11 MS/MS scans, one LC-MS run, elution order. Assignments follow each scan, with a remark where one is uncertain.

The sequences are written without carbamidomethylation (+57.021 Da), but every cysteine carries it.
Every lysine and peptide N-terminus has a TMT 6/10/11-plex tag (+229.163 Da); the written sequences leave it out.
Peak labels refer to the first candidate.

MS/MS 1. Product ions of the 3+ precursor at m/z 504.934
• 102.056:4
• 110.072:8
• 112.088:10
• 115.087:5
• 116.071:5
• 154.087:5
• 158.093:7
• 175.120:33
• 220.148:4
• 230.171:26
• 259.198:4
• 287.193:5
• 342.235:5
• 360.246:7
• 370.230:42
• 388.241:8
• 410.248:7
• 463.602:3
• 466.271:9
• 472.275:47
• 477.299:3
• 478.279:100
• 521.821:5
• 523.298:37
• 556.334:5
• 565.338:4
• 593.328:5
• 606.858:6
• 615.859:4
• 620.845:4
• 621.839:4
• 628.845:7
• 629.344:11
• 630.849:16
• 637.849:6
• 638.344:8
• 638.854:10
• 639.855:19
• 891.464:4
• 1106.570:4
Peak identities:
175.12 → y1+
410.25 → y5++
523.30 → y7++
287.19 → b1+
158.09 → y1-NH3+
370.23 → b2-H3PO4+
477.30 → b5-H3PO4++
556.33 → b7-H3PO4++
620.85 → b8-H3PO4++
259.20 → a1+
472.28 → precursor-H3PO4+++
102.06 → E immonium
112.09 → R-NH3 immonium
230.17 → tag ion
Interpretation: GT(ph)PEKASER
Posterior probability: 0.99
Other candidates: none in contention

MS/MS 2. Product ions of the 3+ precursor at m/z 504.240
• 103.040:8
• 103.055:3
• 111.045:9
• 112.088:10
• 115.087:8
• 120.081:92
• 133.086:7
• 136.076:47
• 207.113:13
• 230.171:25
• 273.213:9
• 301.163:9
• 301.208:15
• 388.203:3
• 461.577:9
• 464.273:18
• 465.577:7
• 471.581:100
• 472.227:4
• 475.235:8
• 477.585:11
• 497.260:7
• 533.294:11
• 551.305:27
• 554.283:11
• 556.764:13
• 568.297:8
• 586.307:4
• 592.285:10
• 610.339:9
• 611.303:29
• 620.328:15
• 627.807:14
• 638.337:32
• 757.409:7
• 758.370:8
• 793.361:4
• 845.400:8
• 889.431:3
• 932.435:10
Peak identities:
301.21 → b1+
464.27 → b2+
551.31 → b3+
638.34 → b4+
301.16 → y3-H3PO4+
388.20 → y8-H3PO4++
475.24 → y10-H3PO4++
556.76 → y11-H3PO4++
533.29 → b3-H2O+
620.33 → b4-H2O+
273.21 → a1+
610.34 → a4+
471.58 → precursor-H3PO4+++
112.09 → R-NH3 immonium
120.08 → F immonium
136.08 → Y immonium
230.17 → tag ion
Interpretation: AYSSFGGGRGS(ph)R
Posterior probability: 0.90
Other candidates: none in contention

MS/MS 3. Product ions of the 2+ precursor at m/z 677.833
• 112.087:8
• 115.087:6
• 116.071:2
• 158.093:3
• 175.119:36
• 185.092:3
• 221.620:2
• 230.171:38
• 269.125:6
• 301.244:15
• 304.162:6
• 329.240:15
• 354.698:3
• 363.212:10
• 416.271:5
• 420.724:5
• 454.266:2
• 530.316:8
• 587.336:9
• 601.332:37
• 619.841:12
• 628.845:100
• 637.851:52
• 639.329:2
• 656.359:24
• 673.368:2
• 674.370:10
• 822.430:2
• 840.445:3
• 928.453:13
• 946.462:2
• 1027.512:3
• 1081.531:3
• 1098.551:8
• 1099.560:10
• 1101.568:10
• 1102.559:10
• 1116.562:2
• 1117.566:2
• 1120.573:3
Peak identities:
175.12 → y1+
304.16 → y2+
601.33 → y5+
329.24 → b1+
416.27 → b2+
530.32 → b3+
587.34 → b4+
158.09 → y1-NH3+
928.45 → y9-H3PO4+
656.36 → b5-H3PO4+
840.45 → b7-H3PO4+
301.24 → a1+
628.85 → precursor-H3PO4++
185.09 → int. PS
112.09 → R-NH3 immonium
230.17 → tag ion
Interpretation: VSNGS(ph)PSLER
Posterior probability: 0.95
Other candidates: VSNGSPS(ph)LER - 0.05
The peaks do not settle the modification site.

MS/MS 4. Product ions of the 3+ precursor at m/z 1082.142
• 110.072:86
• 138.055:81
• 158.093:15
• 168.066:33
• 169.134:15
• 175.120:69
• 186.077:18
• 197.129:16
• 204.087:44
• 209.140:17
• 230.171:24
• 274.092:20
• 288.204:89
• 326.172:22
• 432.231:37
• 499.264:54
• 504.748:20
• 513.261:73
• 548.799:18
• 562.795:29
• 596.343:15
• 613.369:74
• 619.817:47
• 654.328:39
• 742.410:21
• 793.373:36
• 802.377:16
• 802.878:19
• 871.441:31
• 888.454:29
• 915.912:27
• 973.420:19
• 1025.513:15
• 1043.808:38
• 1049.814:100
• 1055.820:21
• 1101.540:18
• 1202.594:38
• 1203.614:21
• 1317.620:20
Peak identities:
175.12 → y1+
288.20 → y2+
613.37 → y5+
742.41 → y6+
1101.54 → y9+
1202.59 → y10+
1317.62 → y11+
432.23 → b2+
888.45 → b5+
1025.51 → b6+
513.26 → b6++
562.80 → b7++
619.82 → b8++
158.09 → y1-NH3+
596.34 → y5-NH3+
504.75 → b6-NH3++
654.33 → b9-H3PO4++
793.37 → b11-H3PO4++
169.13 → int. PV-CO
197.13 → int. PV
326.17 → int. EPV
110.07 → H immonium
230.17 → tag ion
Interpretation: SDRYHHVNS(ph)YDEDDTTEEEPVEIR
Posterior probability: 0.99
Other candidates: none in contention

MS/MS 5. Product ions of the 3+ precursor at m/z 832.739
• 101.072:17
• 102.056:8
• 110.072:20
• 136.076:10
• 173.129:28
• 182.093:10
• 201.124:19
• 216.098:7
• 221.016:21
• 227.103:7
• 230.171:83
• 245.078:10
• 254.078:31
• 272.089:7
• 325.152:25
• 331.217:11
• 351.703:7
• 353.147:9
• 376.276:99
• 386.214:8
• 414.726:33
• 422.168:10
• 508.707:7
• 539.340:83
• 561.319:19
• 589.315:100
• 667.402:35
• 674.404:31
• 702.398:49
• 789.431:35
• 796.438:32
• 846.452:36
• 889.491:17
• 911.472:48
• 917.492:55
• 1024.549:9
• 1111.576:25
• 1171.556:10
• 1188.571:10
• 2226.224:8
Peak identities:
376.28 → y1+
539.34 → y2+
667.40 → y3+
796.44 → y4+
911.47 → y5+
1024.55 → y6+
1111.58 → y7+
331.22 → b1+
589.32 → b4+
702.40 → b5+
789.43 → b6+
846.45 → b7+
917.49 → b8+
1188.57 → b11-H3PO4+
561.32 → a4+
674.40 → a5+
889.49 → a8+
173.13 → int. IS-CO
201.12 → int. IS
216.10 → int. SGA
245.08 → int. DE
101.07 → Q immonium
102.06 → E immonium
136.08 → Y immonium
230.17 → tag ion
Interpretation: TGSNISGASS(ph)DVSLDEQYK
Posterior probability: 0.65
Other candidates: TGSNISGAS(ph)SDVSLDEQYK - 0.30
The peaks do not settle the modification site.

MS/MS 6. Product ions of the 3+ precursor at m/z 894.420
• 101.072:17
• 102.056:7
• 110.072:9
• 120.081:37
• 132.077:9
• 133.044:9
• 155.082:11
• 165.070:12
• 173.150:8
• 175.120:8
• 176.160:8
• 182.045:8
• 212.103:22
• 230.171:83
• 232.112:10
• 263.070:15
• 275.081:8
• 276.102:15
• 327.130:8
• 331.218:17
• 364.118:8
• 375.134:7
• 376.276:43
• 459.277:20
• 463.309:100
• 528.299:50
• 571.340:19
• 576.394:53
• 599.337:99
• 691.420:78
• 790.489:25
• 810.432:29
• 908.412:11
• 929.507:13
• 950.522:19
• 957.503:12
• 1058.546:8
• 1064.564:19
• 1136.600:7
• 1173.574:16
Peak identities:
376.28 → y1+
463.31 → y2+
576.39 → y3+
691.42 → y4+
790.49 → y5+
950.52 → y6+
1064.56 → y7+
331.22 → b1+
459.28 → b2+
908.41 → b6+
528.30 → b3-H3PO4+
599.34 → b4-H3PO4+
810.43 → b6-H3PO4+
957.50 → b7-H3PO4+
1058.55 → b8-H3PO4+
1173.57 → b9-H3PO4+
212.10 → int. PN
263.07 → int. DM(ox)
275.08 → int. NC
276.10 → int. M(ox)Q
364.12 → int. TDM(ox)
375.13 → int. CVD
101.07 → Q immonium
120.08 → F immonium
133.04 → C(cam) immonium
230.17 → tag ion
Interpretation: TQS(ph)APNFTDM(ox)QANCVDISK
Posterior probability: 0.99
Other candidates: none in contention

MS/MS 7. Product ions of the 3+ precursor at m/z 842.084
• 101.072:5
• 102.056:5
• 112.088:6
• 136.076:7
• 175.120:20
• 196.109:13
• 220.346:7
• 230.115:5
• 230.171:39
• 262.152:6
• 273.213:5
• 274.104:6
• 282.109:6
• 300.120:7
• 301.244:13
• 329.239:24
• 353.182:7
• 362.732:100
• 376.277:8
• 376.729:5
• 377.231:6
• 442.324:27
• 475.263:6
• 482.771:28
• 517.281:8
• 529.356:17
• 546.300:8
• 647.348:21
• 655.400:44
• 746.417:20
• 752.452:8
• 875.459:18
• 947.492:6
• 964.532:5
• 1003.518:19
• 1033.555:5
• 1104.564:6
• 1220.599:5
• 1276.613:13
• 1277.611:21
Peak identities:
175.12 → y1+
262.15 → y2+
475.26 → y4+
546.30 → y5+
647.35 → y6+
746.42 → y7+
875.46 → y8+
1003.52 → y10+
1104.56 → y11+
1276.61 → y13+
329.24 → b1+
442.32 → b2+
529.36 → b3+
655.40 → b5-H3PO4+
752.45 → b6-H3PO4+
964.53 → b8-H3PO4+
301.24 → a1+
230.12 → int. TGA
274.10 → int. GDT
282.11 → int. PDS-H2O
300.12 → int. PDS
102.06 → E immonium
112.09 → R-NH3 immonium
230.17 → tag ion
Interpretation: VISGS(ph)PPDSVGDTGAEVTANVSR
Posterior probability: 0.98
Other candidates: none in contention

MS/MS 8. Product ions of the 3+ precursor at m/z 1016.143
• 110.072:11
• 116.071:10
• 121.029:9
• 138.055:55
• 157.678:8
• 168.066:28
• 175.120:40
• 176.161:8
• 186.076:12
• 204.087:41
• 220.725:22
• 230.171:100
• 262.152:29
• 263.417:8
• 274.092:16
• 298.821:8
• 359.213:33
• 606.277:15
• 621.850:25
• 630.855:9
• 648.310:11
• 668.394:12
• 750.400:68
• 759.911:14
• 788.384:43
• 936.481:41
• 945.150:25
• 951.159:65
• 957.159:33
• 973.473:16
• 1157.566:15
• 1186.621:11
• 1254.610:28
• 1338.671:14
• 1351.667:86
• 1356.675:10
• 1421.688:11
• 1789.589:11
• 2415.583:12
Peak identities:
175.12 → y1+
262.15 → y2+
648.31 → y5+
973.47 → y8+
1157.57 → y10+
1254.61 → y11+
1351.67 → y12+
359.21 → b1+
606.28 → b3+
788.38 → b5-H3PO4+
621.85 → b7-H3PO4++
230.17 → tag ion
Interpretation: ECSLS(ph)PKSTS(ph)PPPSPEVWAESR
Posterior probability: 0.75
Other candidates: ECSLS(ph)PKS(ph)TSPPPSPEVWAESR - 0.10; ECSLS(ph)PKST(ph)SPPPSPEVWAESR - 0.05
The peaks do not settle the modification site.

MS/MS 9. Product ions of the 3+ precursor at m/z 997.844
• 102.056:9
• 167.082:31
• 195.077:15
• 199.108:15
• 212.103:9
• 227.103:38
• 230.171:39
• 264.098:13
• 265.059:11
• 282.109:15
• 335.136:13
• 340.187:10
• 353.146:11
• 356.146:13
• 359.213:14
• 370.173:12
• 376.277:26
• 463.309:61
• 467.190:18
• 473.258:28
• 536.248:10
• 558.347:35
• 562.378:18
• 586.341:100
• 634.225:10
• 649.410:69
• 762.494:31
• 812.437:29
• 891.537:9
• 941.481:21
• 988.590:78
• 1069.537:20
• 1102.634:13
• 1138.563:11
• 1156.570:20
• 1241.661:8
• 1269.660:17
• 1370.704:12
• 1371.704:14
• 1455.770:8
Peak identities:
376.28 → y1+
463.31 → y2+
562.38 → y3+
649.41 → y4+
762.49 → y5+
891.54 → y6+
988.59 → y7+
1102.63 → y8+
359.21 → b1+
473.26 → b3+
586.34 → b4+
812.44 → b6+
941.48 → b7+
1069.54 → b8+
1156.57 → b9+
1269.66 → b10+
1370.70 → b11+
1138.56 → b9-H2O+
558.35 → a4+
1241.66 → a10+
199.11 → int. TP
212.10 → int. NP
227.10 → int. PE
265.06 → int. PS(ph)
340.19 → int. LPE
356.15 → int. PEE
370.17 → int. PSAN
634.23 → int. PS(ph)PSAN
102.06 → E immonium
230.17 → tag ion
1371.70 → b11+ isotope
Interpretation: EGGLPEEQSLTPS(ph)PSANPEISVSK
Posterior probability: 0.80
Other candidates: EGGLPEEQSLTPSPS(ph)ANPEISVSK - 0.15
The peaks do not settle the modification site.

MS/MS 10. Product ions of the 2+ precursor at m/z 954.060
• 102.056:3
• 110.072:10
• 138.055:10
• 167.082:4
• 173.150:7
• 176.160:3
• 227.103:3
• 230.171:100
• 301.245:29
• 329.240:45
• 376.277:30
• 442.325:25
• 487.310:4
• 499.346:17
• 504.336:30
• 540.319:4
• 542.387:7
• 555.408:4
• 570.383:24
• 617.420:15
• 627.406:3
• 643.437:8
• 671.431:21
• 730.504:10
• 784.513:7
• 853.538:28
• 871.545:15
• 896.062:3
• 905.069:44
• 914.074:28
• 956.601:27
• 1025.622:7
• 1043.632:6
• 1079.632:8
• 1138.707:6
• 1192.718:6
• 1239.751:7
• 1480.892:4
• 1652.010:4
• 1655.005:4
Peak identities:
376.28 → y1+
504.34 → y2+
617.42 → y3+
730.50 → y4+
956.60 → y6+
329.24 → b1+
442.33 → b2+
499.35 → b3+
570.38 → b4+
671.43 → b5+
784.51 → b6+
487.31 → y2-NH3+
1025.62 → y7-H3PO4+
1138.71 → y8-H3PO4+
1239.75 → y9-H3PO4+
1480.89 → y12-H3PO4+
853.54 → b7-H3PO4+
1079.63 → b9-H3PO4+
1192.72 → b10-H3PO4+
301.25 → a1+
542.39 → a4+
643.44 → a5+
905.07 → precursor-H3PO4++
227.10 → int. PE
102.06 → E immonium
230.17 → tag ion
Interpretation: VLGATLS(ph)PELIQK
Posterior probability: 0.99
Other candidates: none in contention

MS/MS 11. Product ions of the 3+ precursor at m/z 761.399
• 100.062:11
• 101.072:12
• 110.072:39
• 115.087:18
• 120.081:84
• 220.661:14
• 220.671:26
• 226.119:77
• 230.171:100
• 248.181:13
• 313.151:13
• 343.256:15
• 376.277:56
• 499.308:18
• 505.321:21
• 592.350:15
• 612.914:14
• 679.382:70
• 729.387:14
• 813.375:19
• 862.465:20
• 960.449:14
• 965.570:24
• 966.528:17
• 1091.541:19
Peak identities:
376.28 → y1+
505.32 → y2+
592.35 → y3+
679.38 → y4+
966.53 → y7+
343.26 → b1+
1091.54 → b7+
862.47 → y6-NH3+
499.31 → b3-H3PO4+
813.38 → b5-H2O+
960.45 → b6-H2O+
226.12 → int. PQ
313.15 → int. PQS
101.07 → Q immonium
120.08 → F immonium
230.17 → tag ion
Interpretation: LSS(ph)FSFLPQSSLSSEK
Posterior probability: 0.60
Other candidates: LS(ph)SFSFLPQSSLSSEK - 0.35
The peaks do not settle the modification site.

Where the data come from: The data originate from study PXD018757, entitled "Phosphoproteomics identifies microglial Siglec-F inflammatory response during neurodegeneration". Taxon: Mus musculus. Proteins were subjected to digestion with trypsin. Fragmented by HCD.